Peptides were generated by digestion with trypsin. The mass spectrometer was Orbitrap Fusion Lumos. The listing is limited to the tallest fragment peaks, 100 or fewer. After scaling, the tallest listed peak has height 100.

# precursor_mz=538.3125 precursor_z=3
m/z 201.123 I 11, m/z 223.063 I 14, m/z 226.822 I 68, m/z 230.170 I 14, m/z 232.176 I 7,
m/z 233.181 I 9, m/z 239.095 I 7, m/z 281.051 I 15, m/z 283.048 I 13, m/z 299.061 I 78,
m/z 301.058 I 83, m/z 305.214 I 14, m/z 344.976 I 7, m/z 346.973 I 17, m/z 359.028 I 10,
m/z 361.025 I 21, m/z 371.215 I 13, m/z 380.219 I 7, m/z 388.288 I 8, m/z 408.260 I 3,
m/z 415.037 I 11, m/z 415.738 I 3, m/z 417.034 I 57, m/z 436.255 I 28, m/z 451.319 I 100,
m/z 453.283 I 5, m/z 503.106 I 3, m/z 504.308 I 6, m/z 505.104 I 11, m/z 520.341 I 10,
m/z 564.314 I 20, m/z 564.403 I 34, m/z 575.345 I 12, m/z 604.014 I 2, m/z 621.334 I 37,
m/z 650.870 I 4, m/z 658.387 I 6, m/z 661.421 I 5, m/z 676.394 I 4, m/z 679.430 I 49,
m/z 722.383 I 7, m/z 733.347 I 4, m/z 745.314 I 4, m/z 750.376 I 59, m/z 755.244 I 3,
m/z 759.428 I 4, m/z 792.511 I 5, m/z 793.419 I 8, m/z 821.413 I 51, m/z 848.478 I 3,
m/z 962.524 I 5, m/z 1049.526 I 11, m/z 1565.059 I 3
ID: (tmtpro)-MQGEAIDIK(tmtpro), 99%
Modifications: a TMTpro tag on the N-terminus and a TMTpro tag on K9 | Calculated monoisotopic mass: 1611.9151 Da | Error: +0.3 ppm | Neutral mass: 1611.916 Da | Order not fixed by the main ion series: none
Labelled peaks:
ion	m/z
y1	451.32
y2	564.40
y3	679.43
y4	792.51
b1	436.26
b2	564.31
b3	621.33
b4	750.38
b5	821.41
b7	1049.53
y3-H2O	661.42
b4-NH3	733.35
a1	408.26
a4	722.38
a5	793.42
cleaved tag	305.21